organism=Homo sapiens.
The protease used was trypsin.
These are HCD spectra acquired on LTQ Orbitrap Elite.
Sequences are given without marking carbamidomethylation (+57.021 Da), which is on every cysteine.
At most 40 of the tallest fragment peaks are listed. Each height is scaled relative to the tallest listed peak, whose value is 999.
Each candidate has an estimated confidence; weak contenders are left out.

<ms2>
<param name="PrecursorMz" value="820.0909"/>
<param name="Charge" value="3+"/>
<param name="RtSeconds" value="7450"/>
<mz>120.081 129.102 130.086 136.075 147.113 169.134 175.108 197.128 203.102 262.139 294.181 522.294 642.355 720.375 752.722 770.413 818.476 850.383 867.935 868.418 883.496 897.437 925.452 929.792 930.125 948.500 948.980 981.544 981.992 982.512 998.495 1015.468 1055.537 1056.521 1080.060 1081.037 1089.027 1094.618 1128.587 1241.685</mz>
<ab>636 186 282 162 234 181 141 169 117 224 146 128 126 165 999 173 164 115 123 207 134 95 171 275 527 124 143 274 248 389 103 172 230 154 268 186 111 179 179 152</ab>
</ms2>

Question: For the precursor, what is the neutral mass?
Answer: 2457.251 Da, obtained as 3 × (m/z − 1.00728).

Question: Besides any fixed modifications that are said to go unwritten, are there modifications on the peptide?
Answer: No modification to report.

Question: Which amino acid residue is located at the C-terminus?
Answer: K, that is, lysine.

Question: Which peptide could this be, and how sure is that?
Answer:
  TTPPVLDSDGSFFLYSRLTVDK 99%

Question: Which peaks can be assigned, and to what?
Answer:
120.081	imm. F
129.102	y1-18
130.086	y1-17
136.075	imm. Y
147.113	y1
169.134	internal-PV-28
175.108	a2
197.128	internal-PV
203.102	b2
262.139	y2
294.181	internal-PPV
522.294	internal-PPVLD
720.375	y19^3
752.722	y20^3
818.476	y7
867.935	y15^2
925.452	y16^2
981.544	y8
981.992	y17^2
1080.060	y19^2
1094.618	y9
1128.587	y20^2
1241.685	y10